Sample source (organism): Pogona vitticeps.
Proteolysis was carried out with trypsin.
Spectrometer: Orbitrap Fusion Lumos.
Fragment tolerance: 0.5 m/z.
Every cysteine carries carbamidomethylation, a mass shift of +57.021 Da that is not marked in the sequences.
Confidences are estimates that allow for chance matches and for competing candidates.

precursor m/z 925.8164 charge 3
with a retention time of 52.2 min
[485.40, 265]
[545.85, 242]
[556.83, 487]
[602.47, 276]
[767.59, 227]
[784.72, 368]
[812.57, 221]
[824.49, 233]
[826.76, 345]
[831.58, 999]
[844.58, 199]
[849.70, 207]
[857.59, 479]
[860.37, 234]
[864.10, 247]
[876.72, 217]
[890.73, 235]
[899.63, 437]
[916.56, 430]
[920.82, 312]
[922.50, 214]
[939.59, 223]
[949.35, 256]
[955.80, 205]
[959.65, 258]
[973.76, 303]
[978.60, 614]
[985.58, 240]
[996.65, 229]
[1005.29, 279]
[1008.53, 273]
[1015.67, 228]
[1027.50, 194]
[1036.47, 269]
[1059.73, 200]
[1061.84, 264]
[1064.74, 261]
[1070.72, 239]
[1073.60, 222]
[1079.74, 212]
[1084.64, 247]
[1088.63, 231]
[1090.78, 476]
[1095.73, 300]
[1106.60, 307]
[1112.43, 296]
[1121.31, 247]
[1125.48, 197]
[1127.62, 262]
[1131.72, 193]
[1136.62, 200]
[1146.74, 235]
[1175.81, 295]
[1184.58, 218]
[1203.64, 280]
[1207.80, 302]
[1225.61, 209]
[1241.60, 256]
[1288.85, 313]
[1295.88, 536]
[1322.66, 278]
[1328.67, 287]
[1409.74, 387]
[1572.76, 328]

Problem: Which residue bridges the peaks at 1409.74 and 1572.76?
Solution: Between the peaks lies a gap of 163.02, matching tyrosine (Y), for which the residue mass is 163.06.

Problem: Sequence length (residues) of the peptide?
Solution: Its length is 25 residues.

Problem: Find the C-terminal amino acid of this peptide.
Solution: Lysine, K.

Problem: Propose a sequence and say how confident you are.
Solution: TRKVPQGPPEIYSDTQFPSLQSTAK (prob. 0.99)

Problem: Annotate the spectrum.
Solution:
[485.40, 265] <b(4)>
[545.85, 242] <b(10)^2>
[556.83, 487] <unassigned>
[602.47, 276] <b(11)^2>
[767.59, 227] <b(7)>
[784.72, 368] <b(14)^2>
[812.57, 221] <unassigned>
[824.49, 233] <unassigned>
[826.76, 345] <unassigned>
[831.58, 999] <y(8)>
[844.58, 199] <unassigned>
[849.70, 207] <unassigned>
[857.59, 479] <unassigned>
[860.37, 234] <unassigned>
[864.10, 247] <unassigned>
[876.72, 217] <unassigned>
[890.73, 235] <b(16)-H2O^2>
[899.63, 437] <b(16)^2>
[916.56, 430] <unassigned>
[920.82, 312] <unassigned>
[922.50, 214] <unassigned>
[939.59, 223] <unassigned>
[949.35, 256] <unassigned>
[955.80, 205] <unassigned>
[959.65, 258] <unassigned>
[973.76, 303] <unassigned>
[978.60, 614] <y(9)>
[985.58, 240] <unassigned>
[996.65, 229] <unassigned>
[1005.29, 279] <y(18)^2>
[1008.53, 273] <unassigned>
[1015.67, 228] <unassigned>
[1027.50, 194] <unassigned>
[1036.47, 269] <unassigned>
[1059.73, 200] <unassigned>
[1061.84, 264] <unassigned>
[1064.74, 261] <unassigned>
[1070.72, 239] <unassigned>
[1073.60, 222] <b(10)-NH3>
[1079.74, 212] <unassigned>
[1084.64, 247] <unassigned>
[1088.63, 231] <y(10)-H2O or y(20)-H2O^2>
[1090.78, 476] <b(10)>
[1095.73, 300] <unassigned>
[1106.60, 307] <y(10)>
[1112.43, 296] <unassigned>
[1121.31, 247] <unassigned>
[1125.48, 197] <unassigned>
[1127.62, 262] <unassigned>
[1131.72, 193] <unassigned>
[1136.62, 200] <unassigned>
[1146.74, 235] <unassigned>
[1175.81, 295] <unassigned>
[1184.58, 218] <unassigned>
[1203.64, 280] <b(11)>
[1207.80, 302] <y(11)>
[1225.61, 209] <unassigned>
[1241.60, 256] <unassigned>
[1288.85, 313] <unassigned>
[1295.88, 536] <unassigned>
[1322.66, 278] <y(12)>
[1328.67, 287] <unassigned>
[1409.74, 387] <y(13)>
[1572.76, 328] <y(14)>